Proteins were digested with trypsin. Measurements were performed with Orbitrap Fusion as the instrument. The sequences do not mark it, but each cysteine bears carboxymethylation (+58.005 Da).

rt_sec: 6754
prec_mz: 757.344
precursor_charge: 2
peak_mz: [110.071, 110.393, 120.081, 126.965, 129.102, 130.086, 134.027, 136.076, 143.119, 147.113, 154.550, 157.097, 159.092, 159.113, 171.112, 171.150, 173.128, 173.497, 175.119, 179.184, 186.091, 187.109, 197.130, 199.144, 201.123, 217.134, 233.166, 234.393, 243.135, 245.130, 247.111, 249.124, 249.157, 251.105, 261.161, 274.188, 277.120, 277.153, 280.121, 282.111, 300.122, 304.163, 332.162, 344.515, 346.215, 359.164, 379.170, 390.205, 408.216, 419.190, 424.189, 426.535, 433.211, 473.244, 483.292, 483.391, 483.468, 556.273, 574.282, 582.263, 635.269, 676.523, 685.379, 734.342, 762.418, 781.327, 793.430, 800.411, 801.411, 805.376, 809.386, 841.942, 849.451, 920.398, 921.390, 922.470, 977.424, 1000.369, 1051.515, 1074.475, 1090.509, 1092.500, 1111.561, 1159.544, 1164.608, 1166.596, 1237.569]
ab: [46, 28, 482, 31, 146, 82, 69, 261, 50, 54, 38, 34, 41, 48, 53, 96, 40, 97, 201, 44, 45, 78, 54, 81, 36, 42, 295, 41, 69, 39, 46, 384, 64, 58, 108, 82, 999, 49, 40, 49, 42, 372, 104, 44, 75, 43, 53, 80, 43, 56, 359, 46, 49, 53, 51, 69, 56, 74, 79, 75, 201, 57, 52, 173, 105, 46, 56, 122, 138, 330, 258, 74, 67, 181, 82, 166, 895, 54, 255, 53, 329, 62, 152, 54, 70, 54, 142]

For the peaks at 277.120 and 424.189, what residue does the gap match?
The gap equals 147.069 and corresponds to phenylalanine (F), which has a residue mass of 147.068.

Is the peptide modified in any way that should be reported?
Negative.

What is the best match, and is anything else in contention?
1. FEFIGDAVTDDER (confident, 99%)

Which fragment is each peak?
- y1, 175.119
- y2, 304.163
- y3, 419.190
- y5, 635.269
- y6, 734.342
- y7, 805.376
- y8, 920.398
- y9, 977.424
- y10, 1090.509
- y11, 1237.569
- b2, 277.120
- b3, 424.189
- y6-NH3²⁺, 359.164
- a2, 249.124
- int(IG-CO), 143.119
- int(IG), 171.112
- int(VT-CO), 173.128
- int(VT), 201.123
- int(FI-CO), 233.166
- int(FI), 261.161
- int(EFI), 390.205
- int(FIGD), 433.211
- Imm-F, 120.081